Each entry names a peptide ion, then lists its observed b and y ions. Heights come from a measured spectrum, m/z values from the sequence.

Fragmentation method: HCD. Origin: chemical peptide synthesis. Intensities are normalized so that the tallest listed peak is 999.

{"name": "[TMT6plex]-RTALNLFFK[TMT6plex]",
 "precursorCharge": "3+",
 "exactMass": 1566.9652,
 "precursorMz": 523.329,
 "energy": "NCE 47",
 "mz_values": [523.344,376.276,393.245,541.334,785.483,670.413,279.682,671.440,336.224,244.163,386.271,449.787,558.356,193.639,487.319,898.567,783.497,897.540,1045.636],
 "intensity_values": [999,959,939,689,410,310,190,190,170,140,130,120,120,110,50,50,40,20,20],
 "annotation": ["y2","y1","b5++","y7++","b5","y3","b3++","b4","b4++","b2++","b1","b6++","b3","b1++","b2","b6","y4","y5","b7"]}

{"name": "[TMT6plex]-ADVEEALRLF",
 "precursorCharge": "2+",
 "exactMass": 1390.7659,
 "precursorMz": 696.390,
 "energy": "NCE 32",
 "mz_values": [557.309,976.546,416.234,773.388,844.425,644.345,619.393,613.851,1091.573,748.435,957.509,877.478,301.207,166.086,515.303,279.170,548.355,435.271],
 "intensity_values": [999,609,529,529,460,320,310,300,230,220,180,140,120,100,100,60,40,30],
 "annotation": ["b8++","y8","b2","b5","b6","b4","y5","b9++","y9","y6","b7","y7","b1","y1","b3","y2","y4","y3"]}

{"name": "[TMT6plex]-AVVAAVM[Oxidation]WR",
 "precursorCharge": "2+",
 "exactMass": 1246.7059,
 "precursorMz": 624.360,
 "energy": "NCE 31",
 "mz_values": [641.418,740.487,175.119,301.207,400.276,887.522,499.344,848.445,947.513,570.381,361.198,749.376],
 "intensity_values": [999,919,759,599,579,509,470,440,440,340,230,180],
 "annotation": ["b5","b6","y1","b1","b2","b7","b3","y7","y8","b4","y2","y6"]}

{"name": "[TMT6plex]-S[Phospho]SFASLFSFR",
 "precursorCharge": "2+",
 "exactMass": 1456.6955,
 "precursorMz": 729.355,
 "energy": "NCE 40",
 "mz_values": [175.119,1061.542,397.169,827.441,409.219,756.404,322.187,974.509,556.288,669.372,702.306,631.269,789.338,484.201,902.422,1049.491],
 "intensity_values": [999,290,230,200,190,190,170,170,160,130,130,90,50,30,30,20],
 "annotation": ["y1","y9","b1","y7","y3","y6","y2","y8","y4","y5","b4","b3","b5","b2","b6","b7"]}

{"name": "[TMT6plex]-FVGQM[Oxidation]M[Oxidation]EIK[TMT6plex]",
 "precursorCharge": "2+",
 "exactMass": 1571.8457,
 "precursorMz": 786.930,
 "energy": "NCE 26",
 "mz_values": [376.276,476.307,377.239,489.360,1097.553,661.387,1197.585,1196.622,533.328,1084.500,618.402,765.438,808.422,598.814,912.473,955.458,1040.532],
 "intensity_values": [999,999,929,490,400,360,300,220,180,180,170,150,150,130,120,50,40],
 "annotation": ["y1","b2","b1","y2","y7","b4","b8","y8","b3","b7","y3","y4","b5","y8++","y5","b6","y6"]}

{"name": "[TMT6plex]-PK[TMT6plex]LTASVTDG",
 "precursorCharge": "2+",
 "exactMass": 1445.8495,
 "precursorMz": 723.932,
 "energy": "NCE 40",
 "mz_values": [528.845,485.328,578.379,686.416,191.066,1056.682,292.114,628.903,684.481,898.613,969.650,797.565,1155.750],
 "intensity_values": [999,529,150,120,80,80,60,60,60,60,60,40,10],
 "annotation": ["b6++","b5++","b7++","b9++","y2","b6","y3","b8++","b2","b4","b5","b3","b7"]}

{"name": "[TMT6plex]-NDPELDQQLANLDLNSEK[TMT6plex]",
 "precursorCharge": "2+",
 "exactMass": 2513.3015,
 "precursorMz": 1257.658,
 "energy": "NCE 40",
 "mz_values": [459.240,376.276,913.446,344.213,685.335,819.477,592.350,706.393,1169.564,934.504,798.419,505.318,1041.505,1047.588,1161.631,1232.668,556.293,1282.648,1345.752,1353.685],
 "intensity_values": [999,290,220,210,180,150,140,110,100,90,80,70,70,60,60,50,40,40,20,20],
 "annotation": ["b2","y1","b6","b1","b4","y5","y3","y4","b8","y6","b5","y2","b7","y7","y8","y9","b3","b9","y10","b10"]}

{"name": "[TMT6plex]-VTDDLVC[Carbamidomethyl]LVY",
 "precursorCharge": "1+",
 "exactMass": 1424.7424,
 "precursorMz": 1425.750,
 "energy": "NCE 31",
 "mz_values": [660.340,1032.523,773.424,872.493,1145.607,1244.676,545.313,329.239,430.286],
 "intensity_values": [999,839,779,779,599,370,290,150,70],
 "annotation": ["b4","b7","b5","b6","b8","b9","b3","b1","b2"]}

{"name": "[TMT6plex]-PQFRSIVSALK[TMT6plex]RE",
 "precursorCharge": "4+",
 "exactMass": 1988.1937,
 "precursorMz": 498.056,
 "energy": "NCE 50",
 "mz_values": [455.282,379.729,423.245,479.787,602.350,516.324,572.837,466.790,529.321,616.382,932.573,327.223,845.483,1057.636,304.162],
 "intensity_values": [999,519,460,320,290,250,220,210,180,150,80,50,50,50,40],
 "annotation": ["b2","b4++","b5++","b6++","b3","y7++","b8++","y6++","b7++","y9++","y6","b1","b5","b7","y2"]}

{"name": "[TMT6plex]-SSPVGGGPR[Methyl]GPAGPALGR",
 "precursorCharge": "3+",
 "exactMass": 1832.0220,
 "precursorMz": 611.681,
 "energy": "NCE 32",
 "mz_values": [744.910,660.865,715.405,829.962,795.447,175.119,404.234,738.426,801.452,771.420,758.921,600.355,519.798,317.202,548.309,570.336,369.716,632.354,513.314,398.227,714.398,641.373,232.140,617.344,657.377,588.833],
 "intensity_values": [999,879,749,659,619,599,559,500,500,450,420,400,370,300,250,240,230,200,180,150,140,130,120,120,120,70],
 "annotation": ["b15++","b13++","y16++","b17++","y9","y1","b2","y8","b16++","b7","y17++","b4","b9++","b1","b10++","y6","y8++","b12++","y5","y9++","b6","y7","y2","y14++","b5","y13++"]}

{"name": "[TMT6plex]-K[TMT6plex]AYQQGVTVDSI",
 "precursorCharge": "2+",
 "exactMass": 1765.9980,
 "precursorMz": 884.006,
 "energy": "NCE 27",
 "mz_values": [774.943,667.895,818.459,617.371,717.429,567.837,1233.736,534.277,949.587,587.428,1077.646,219.134,334.161,821.529,1334.783,1134.667,433.229,658.465],
 "intensity_values": [999,549,400,370,350,110,100,50,50,40,40,30,30,30,30,20,10,10],
 "annotation": ["b10++","b8++","b11++","b7++","b9++","b6++","b7","y5","b4","b1","b5","y2","y3","b3","b8","b6","y4","b2"]}

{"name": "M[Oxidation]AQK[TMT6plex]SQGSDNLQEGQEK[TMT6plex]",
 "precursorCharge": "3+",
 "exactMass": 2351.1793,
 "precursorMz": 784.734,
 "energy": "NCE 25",
 "mz_values": [690.398,819.441,703.351,947.500,767.380,505.318,831.901,376.276,646.809,474.253,633.377,589.787,791.428,919.487,924.441,1060.584,530.795,532.274,824.902,860.412,988.963,1178.567,1292.610,1405.694],
 "intensity_values": [999,932,666,599,466,400,400,333,266,200,200,133,133,133,133,133,67,67,67,67,67,67,67,67],
 "annotation": ["y4","y5","b11++","y6","b12++","y2","b13++","y1","b10++","y6++","y3","b9++","b5","b6","b15++","y7","y7++","b8++","y13++","b14++","b16++","b9","b10","b11"]}